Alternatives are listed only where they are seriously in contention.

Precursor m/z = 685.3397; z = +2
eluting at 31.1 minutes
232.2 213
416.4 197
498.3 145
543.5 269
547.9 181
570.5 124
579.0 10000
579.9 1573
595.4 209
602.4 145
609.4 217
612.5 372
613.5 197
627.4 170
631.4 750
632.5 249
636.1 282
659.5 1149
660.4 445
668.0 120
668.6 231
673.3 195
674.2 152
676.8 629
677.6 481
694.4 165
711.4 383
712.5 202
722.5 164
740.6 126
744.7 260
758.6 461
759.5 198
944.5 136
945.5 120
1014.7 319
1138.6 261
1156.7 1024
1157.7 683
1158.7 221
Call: VNPDE(cam)VGGEALGR
Est. probability: 0.80
Other contenders: VNPD(cam)EVGGEALGR [0.05]
Positional isomers that this scan does not fully resolve.
Observed mass: 1368.665 Da
Fragment matches for the leading candidate: 232.2 y2, 416.4 y4, 659.5 y7, 758.6 y8, 1156.7 y11, 579.0 y11(2+), 636.1 y12(2+), 612.5 b5, 711.4 b6, 595.4 b5-NH3, 694.4 b6-NH3, 613.5 b5 isotope, 660.4 y7 isotope, 712.5 b6 isotope, 759.5 y8 isotope, 1157.7 y11 isotope

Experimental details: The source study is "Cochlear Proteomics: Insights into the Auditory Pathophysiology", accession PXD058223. The biological material was derived from Mus musculus. Cochleae lysed in 8 M urea, reduced with DTT, alkylated with iodoacetamide, trypsin digested, C18 desalted; nano-LC-MS/MS on an LTQ Orbitrap Velos, data-dependent acquisition, label-free quantification. Conditions of this sample: strain: BALB/c; material: cochlea. Proteins were subjected to digestion with trypsin. Measured on LTQ Orbitrap Velos (CID). MS2 resolution: low (0.5 m/z tolerance).